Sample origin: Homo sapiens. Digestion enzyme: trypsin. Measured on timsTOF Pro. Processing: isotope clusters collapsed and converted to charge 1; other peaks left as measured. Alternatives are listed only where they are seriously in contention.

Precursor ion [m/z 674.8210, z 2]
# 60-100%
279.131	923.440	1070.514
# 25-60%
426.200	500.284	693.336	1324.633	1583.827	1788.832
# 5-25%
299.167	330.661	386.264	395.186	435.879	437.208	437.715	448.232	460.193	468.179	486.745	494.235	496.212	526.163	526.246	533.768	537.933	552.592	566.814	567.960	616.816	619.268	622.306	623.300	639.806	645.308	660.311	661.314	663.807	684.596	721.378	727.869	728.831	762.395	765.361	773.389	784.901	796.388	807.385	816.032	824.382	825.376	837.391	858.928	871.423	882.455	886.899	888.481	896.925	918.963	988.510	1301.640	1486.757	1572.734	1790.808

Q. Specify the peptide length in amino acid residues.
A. Its length is 12 residues.

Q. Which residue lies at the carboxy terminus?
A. Tyrosine (Y)

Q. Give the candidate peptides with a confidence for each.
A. LDAHGQAMVFPY 0.99

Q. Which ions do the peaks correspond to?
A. 279.131 y2 | 426.200 y3 | 437.208 b4 | 494.235 b5 | 622.306 b6 | 693.336 b7 | 824.382 b8 | 923.440 b9 | 1070.514 b10

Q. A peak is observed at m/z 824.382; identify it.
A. For m/z 824.382, the assignment is b8: the first 8 residues (LDAHGQAM), charge 1+.